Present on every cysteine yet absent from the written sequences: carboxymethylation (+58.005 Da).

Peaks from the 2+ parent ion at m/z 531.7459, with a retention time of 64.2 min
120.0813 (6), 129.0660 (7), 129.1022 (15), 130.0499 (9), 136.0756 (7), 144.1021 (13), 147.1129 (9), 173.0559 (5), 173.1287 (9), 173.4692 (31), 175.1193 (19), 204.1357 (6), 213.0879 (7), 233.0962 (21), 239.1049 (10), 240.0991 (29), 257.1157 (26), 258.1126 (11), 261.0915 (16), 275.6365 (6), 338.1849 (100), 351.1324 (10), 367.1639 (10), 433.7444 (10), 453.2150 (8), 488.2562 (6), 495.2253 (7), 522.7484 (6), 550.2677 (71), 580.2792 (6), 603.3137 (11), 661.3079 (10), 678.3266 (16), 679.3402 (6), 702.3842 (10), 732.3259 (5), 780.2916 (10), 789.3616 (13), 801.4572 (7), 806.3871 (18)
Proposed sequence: [Formyl]-VEQQPDYR
Reliability: medium
Identified fragments:
120.0813 6 ?
129.0660 7 ?
129.1022 15 ?
130.0499 9 ?
136.0756 7 Y immonium
144.1021 13 ?
147.1129 9 ?
173.0559 5 ?
173.1287 9 ?
173.4692 31 ?
175.1193 19 y1
204.1357 6 ?
213.0879 7 internal PD
233.0962 21 ?
239.1049 10 b2-H2O
240.0991 29 internal EQ-H2O
257.1157 26 b2
258.1126 11 internal EQ
261.0915 16 ?
275.6365 6 y4²⁺
338.1849 100 y2
351.1324 10 ?
367.1639 10 b3-H2O
433.7444 10 ?
453.2150 8 y3
488.2562 6 ?
495.2253 7 b4-H2O
522.7484 6 prec-H2O²⁺
550.2677 71 y4
580.2792 6 ?
603.3137 11 ?
661.3079 10 ?
678.3266 16 y5
679.3402 6 ?
702.3842 10 ?
732.3259 5 ?
780.2916 10 ?
789.3616 13 y6-NH3
801.4572 7 ?
806.3871 18 y6

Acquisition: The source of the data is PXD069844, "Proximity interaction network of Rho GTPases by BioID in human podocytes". Derived from Homo sapiens. Sample conditions: material: immortalized podocytes, streptavidin pulldown; treatment: BioID bait Rac1; genotype: wild type. The proteins underwent trypsin digestion. The peptides were measured on Orbitrap Fusion.